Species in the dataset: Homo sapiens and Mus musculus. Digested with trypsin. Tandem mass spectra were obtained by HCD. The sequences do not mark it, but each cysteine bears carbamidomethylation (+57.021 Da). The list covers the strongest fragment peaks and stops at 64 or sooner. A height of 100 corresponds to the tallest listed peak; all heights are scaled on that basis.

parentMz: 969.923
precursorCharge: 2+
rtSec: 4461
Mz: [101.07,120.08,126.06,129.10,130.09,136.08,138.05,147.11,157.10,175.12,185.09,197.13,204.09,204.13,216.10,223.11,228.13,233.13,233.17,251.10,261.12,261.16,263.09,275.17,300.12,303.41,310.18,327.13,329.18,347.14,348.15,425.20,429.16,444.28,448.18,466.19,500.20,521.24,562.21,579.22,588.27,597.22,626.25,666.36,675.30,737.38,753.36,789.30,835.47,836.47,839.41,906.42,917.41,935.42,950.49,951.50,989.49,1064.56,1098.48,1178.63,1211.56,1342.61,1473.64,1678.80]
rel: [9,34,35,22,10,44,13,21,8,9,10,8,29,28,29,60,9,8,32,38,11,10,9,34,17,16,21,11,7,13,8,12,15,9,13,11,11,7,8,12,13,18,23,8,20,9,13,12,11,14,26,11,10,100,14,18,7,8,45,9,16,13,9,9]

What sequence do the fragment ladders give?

For precursor m/z 969.923 and charge 2+: neutral mass 1937.831 Da.

y ladder as read from the C-terminus, with water plus a proton (19.018) as the base:
y1 147.11: +128.09 = K
y2 310.18: +163.07 = Y
y3 425.20: +115.02 = D
y4 588.27: +163.07 = Y
y5 675.30: +87.03 = S
y7 935.42: +260.12 = a gap, perhaps L/I + M(+15.99), or P + Y
y8 1098.48: +163.06 = Y
y9 1211.56: +113.08 = L/I
y10 1342.61: +131.05 = M
y11 1473.64: +131.03 = M
Last y ion to whole peptide (MH+): 465.20 = residues not identified by this step

b series | from N-terminus | start H+ (1.007):
b2 251.10: +250.09 = a gap, perhaps S + Y
b4 466.19: +215.09 = a gap, perhaps N + T, or Q + S

Reading, N- to C-terminus: (250.09 Da)(215.09 Da)MMLY(260.12 Da)SYDYK (unresolved stretches are given as masses). Any L could be I.

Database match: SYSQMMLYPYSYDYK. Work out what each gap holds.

SY weighs 250.095, for the gap of 250.09.
SQ weighs 215.091, for the gap of 215.09.
PY weighs 260.116, for the gap of 260.12.
Whole peptide: calculated 1937.822 Da, measured 1937.831.

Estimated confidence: 99%
Fragment assignments:
y1 +K	147.11
y2 +Y	310.18
y3 +D	425.20
y4 +Y	588.27
y5 +S	675.30
y7 +PY	935.42
y8 +Y	1098.48
y9 +L	1211.56
y10 +M	1342.61
y11 +M	1473.64
b2 +SY	251.10
b4 +SQ	466.19
y1-H2O	129.10
y1-NH3	130.09
y7-H2O	917.41
b4-H2O	448.18
b5-H2O	579.22
a2	223.11
int(SQ)	216.10
int(YP-CO)	233.13
int(YP)	261.12
int(MM)	263.09
int(SQM)	347.14
int(PYS)	348.15
int(PYSYD)	626.25
Q immonium	101.07
Y immonium	136.08